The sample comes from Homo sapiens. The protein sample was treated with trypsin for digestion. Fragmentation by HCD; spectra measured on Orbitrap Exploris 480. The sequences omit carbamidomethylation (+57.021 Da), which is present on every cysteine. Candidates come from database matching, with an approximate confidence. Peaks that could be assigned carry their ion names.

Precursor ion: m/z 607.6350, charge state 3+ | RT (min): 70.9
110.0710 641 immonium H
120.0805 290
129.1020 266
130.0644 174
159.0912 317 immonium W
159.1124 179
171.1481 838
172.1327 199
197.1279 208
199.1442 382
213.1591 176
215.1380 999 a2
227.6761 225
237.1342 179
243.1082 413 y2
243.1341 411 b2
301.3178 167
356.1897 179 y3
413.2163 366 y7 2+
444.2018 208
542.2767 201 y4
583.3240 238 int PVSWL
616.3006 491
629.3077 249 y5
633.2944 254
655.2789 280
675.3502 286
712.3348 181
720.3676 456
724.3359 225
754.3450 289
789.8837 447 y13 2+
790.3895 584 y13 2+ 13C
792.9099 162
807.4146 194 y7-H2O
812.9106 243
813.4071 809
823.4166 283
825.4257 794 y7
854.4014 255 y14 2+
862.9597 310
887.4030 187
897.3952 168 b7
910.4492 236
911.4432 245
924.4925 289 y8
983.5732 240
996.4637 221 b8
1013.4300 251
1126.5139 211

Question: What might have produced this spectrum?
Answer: LETETHWVPVSWLHS (confident, 99%)

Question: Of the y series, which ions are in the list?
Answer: y2, y3, y4, y5, y7, y8, y13 and y14.

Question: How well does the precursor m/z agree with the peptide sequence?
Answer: Compared with the calculated m/z (607.6371), the error amounts to -3.4 ppm.

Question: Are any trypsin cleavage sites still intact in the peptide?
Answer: Zero.